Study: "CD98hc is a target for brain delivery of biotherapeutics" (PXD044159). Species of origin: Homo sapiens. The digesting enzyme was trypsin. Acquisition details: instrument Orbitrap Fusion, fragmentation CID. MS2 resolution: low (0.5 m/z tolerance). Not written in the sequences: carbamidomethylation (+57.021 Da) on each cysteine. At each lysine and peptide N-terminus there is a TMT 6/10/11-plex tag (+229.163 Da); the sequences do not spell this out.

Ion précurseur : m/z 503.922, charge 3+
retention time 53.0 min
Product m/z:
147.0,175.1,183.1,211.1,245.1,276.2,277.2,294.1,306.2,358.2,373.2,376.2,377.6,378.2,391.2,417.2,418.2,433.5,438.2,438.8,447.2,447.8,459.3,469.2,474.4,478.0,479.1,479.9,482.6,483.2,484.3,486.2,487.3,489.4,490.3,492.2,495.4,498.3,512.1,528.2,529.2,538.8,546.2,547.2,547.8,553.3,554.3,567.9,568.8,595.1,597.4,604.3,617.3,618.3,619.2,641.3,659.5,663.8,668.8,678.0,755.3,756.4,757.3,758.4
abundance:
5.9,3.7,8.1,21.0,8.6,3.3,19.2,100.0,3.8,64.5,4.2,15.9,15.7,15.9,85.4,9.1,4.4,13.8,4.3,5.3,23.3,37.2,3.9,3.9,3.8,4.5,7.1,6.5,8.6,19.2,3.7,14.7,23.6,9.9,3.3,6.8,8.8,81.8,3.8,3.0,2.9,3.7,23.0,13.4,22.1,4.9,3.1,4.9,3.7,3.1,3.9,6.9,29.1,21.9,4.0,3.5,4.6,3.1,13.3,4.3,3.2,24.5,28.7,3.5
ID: FTYDHAELER
Confidence: 99%
Alternative assignments: none close
Chemical formula: C65[13C]4H101N16[15N]O21
Calculated monoisotopic mass: 1508.7462 Da
Intensity explained: 18%
Backbone bonds with an ion: 6 of 9
Protein's organism: Homo sapiens
Stretches of unproven order: F1-Y3, L8-E9
Fragment matches:
| m/z | ion |
|---|---|
| 175.1 | y(1) |
| 417.2 | y(3) |
| 546.2 | y(4) |
| 617.3 | y(5) |
| 377.6 | y(6)^2 |
| 641.3 | b(3) |
| 756.4 | b(4) |
| 447.2 | b(5)^2 |
| 483.2 | b(6)^2 |
| 668.8 | b(9)^2 |
| 528.2 | y(4)-H2O |